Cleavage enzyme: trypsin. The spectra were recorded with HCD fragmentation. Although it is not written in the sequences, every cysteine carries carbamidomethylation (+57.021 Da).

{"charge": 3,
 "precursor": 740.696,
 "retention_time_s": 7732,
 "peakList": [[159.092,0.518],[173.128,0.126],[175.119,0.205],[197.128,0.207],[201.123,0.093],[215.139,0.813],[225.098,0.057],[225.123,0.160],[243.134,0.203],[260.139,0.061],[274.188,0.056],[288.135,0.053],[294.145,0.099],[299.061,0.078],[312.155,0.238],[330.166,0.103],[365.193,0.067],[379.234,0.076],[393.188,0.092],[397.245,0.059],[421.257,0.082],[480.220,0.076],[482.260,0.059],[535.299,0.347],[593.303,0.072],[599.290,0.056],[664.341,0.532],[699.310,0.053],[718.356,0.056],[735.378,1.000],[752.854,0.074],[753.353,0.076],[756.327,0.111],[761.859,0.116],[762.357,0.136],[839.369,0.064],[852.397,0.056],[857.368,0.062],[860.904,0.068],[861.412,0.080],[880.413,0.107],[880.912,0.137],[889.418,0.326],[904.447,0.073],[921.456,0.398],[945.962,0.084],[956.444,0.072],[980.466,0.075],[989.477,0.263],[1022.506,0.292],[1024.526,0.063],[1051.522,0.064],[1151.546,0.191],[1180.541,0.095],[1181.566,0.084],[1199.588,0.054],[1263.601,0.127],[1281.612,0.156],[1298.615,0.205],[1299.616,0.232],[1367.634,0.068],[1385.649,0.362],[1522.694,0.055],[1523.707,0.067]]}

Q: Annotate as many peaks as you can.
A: {"y1": 175.119, "y2": 274.188, "y3": 421.257, "y4": 535.299, "y5": 664.341, "y6": 735.378, "y7": 921.456, "y8": 1022.506, "y9": 1151.546, "y10": 1298.615, "y11": 1385.649, "y12": 1522.694, "y12^2": 761.859, "y14^2": 860.904, "y15^2": 889.418, "y16^2": 945.962, "y17^2": 989.477, "b2": 243.134, "b3": 330.166, "b12": 1299.616, "y6-17": 718.356, "y11-18": 1367.634, "y12-18^2": 752.854, "y14-17^2": 852.397, "y15-18^2": 880.413, "y15-17^2": 880.912, "y17-18^2": 980.466, "b2-18": 225.123, "b3-18": 312.155, "b5-18": 482.260, "b9-18": 904.447, "b10-18": 1051.522, "b12-18": 1281.612, "a2": 215.139, "internal LS-28": 173.128, "internal LS": 201.123, "internal HS": 225.098, "internal TW-28": 260.139, "internal TW": 288.135, "internal GPTH": 393.188, "internal PTHSFE": 699.310, "Imm-W": 159.092, "y12-18^2 13C": 753.353, "y12^2 13C": 762.357, "y14^2 13C": 861.412, "y12 13C": 1523.707}

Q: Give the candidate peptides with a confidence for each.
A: ELSLGPTHSFETWAENFVR (confidence 99%)

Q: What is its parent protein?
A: Hydrolase (B9G79_02085, A0A1Z3ND29, Bdellovibrio bacteriovorus), residues 39 to 57.

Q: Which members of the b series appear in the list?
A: b2, b3 and b12.